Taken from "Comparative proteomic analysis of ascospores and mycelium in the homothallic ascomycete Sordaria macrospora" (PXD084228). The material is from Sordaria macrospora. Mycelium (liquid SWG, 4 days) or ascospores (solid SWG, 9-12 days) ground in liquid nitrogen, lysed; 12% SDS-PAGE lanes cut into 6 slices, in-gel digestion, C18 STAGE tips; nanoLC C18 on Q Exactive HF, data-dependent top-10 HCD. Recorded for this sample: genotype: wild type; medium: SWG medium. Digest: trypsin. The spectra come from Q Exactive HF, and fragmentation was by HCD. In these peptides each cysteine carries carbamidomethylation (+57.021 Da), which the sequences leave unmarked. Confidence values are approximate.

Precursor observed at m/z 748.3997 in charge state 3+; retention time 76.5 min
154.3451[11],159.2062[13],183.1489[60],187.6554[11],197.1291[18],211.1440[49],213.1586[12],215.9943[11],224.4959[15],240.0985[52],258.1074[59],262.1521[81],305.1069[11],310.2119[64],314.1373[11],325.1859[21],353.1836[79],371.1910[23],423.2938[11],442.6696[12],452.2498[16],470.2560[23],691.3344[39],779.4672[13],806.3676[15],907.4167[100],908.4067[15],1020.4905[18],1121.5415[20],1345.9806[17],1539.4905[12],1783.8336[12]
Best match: EQIVPIVLTETLTDNSIDSR
P(correct): 0.99
Close rivals: nothing close
Elemental formula: C96H163N25O36
Theoretical neutral mass: 2242.1693 Da
Mass error: +3.6 ppm
Backbone bonds with an ion: 10 of 19
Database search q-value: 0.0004
Measured neutral mass: 2242.177 Da
Fragment annotation: internal PI-28 183.1489; internal VP 197.1291; internal PI 211.1440; internal IV 213.1586; b2-18 240.0985; b2 258.1074; y2 262.1521; internal IVP 310.2119; b3-18 353.1836; b3 371.1910; internal IVPI 423.2938; b4-18 452.2498; b4 470.2560; y6 691.3344; b7 779.4672; y7 806.3676; y8 907.4167; y9 1020.4905; y10 1121.5415